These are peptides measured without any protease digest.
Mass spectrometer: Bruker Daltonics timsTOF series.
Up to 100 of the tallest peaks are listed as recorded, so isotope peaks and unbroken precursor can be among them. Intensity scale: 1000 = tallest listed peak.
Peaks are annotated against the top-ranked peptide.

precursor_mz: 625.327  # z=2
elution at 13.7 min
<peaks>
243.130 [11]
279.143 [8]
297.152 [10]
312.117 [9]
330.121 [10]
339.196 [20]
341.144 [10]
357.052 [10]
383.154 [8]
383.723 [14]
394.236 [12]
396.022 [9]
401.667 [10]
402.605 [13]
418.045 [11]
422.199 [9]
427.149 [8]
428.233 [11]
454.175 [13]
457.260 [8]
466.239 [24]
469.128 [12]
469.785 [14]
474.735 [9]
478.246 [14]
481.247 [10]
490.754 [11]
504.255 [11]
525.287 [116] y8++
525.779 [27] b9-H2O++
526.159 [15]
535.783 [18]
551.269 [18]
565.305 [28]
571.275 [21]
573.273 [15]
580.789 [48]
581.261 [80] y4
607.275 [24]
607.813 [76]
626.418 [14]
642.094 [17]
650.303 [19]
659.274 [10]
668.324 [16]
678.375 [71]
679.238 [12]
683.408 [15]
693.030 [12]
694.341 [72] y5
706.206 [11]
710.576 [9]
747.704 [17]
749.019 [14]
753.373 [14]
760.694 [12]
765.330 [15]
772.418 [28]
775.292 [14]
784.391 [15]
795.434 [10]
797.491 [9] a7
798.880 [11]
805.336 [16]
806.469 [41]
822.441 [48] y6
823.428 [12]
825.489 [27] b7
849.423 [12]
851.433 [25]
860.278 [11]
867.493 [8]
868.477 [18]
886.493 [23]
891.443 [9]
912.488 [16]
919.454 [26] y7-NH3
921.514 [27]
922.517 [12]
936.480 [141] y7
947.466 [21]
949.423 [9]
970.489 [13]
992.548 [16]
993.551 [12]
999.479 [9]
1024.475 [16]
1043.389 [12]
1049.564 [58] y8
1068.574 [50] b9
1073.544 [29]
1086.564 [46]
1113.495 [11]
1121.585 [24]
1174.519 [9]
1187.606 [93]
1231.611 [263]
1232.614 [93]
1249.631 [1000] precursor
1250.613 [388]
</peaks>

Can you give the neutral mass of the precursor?
Using (m/z − 1.00728) × 2, the mass is 1248.639 Da.

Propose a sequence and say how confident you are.
AELNKLRQDY
Est. probability: 0.99
Further peaks fit a co-eluting peptide: EEADKLVRQY, charge 2, m/z 625.82; its peaks: b3 330.12, y3 466.24, y4 565.31, y7 921.51, y8 992.55, y9 1121.59